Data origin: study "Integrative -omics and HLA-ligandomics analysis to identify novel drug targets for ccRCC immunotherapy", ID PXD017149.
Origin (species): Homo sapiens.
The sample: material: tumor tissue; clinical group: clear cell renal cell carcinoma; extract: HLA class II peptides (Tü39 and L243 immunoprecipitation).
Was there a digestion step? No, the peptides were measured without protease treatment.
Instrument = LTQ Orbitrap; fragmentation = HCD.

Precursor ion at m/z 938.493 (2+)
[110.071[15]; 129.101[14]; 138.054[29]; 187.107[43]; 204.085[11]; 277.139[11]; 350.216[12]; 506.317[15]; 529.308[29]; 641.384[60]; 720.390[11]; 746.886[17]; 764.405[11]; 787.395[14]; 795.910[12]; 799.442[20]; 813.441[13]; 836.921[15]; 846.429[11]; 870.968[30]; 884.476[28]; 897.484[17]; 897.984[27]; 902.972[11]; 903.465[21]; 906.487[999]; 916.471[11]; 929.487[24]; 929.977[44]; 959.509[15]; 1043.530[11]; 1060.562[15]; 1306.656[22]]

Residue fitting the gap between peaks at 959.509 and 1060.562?
The step is 101.053; threonine (T) has residue mass 101.048 and matches it.

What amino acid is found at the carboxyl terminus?
A, that is, alanine.

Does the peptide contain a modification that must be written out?
Yes. Reportable: oxidation on M6.

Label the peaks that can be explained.
mz,ion
187.107,y2
529.308,y5
846.429,y8
959.509,y9
1060.562,y10
350.216,b3
506.317,b4
795.910,b13^2+
1043.530,y10-NH3
1306.656,y12-CH4SO
787.395,b13-NH3^2+
836.921,b14-NH3^2+
906.487,prec-CH4SO^2+
929.487,prec-H2O^2+
929.977,prec-NH3^2+
110.071,H immonium

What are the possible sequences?
IVHRYM[+15.9949]TITSERSVPA
P(correct): 0.99

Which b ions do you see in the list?
b3, b4 and b13.

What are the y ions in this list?
y2, y5, y8, y9 and y10.